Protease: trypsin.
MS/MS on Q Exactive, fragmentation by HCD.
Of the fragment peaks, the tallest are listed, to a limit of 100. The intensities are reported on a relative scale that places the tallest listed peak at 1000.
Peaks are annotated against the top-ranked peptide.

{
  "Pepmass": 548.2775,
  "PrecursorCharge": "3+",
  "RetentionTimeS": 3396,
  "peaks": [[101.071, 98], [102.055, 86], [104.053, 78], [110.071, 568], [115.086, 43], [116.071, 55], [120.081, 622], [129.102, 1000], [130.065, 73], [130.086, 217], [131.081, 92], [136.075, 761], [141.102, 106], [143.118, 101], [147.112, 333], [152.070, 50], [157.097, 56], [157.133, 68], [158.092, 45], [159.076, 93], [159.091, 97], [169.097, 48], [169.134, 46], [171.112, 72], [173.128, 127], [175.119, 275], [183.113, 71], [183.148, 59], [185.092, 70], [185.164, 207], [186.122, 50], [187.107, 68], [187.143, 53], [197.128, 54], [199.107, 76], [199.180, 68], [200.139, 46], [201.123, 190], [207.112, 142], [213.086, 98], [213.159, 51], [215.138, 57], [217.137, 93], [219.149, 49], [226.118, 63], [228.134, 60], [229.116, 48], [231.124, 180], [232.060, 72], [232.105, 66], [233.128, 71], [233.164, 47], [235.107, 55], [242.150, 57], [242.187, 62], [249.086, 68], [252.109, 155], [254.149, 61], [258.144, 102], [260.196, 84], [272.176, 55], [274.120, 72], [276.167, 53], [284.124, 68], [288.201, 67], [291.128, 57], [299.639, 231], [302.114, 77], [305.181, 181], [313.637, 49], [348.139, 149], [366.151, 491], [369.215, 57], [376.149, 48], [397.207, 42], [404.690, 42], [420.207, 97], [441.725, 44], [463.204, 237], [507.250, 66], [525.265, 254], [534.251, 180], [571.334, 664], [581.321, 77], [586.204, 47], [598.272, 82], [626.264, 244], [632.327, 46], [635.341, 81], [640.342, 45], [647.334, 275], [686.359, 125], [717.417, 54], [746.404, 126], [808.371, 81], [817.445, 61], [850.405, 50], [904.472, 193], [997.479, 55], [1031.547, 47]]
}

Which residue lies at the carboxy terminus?
K = lysine.

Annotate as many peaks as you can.
110.071 immonium H, 116.071 y2-NH3²⁺, 129.102 y1-H2O, 130.086 y1-NH3, 136.075 immonium Y, 147.112 y1, 232.105 b4²⁺, 252.109 b2, 258.144 int SAV, 305.181 y3, 313.637 b5²⁺, 348.139 b3-H2O, 366.151 b3, 404.690 b7-H2O²⁺, 420.207 y4, 463.204 b4, 534.251 y5, 598.272 a5, 626.264 b5, 647.334 y6, 746.404 y7, 808.371 b7-H2O, 817.445 y8, 904.472 y9

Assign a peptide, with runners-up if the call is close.
HNNPYISAVLNDGTK
Assignment confidence: high
Other candidates: n/a

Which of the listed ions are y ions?
y1, y3, y4, y5, y6, y7, y8 and y9.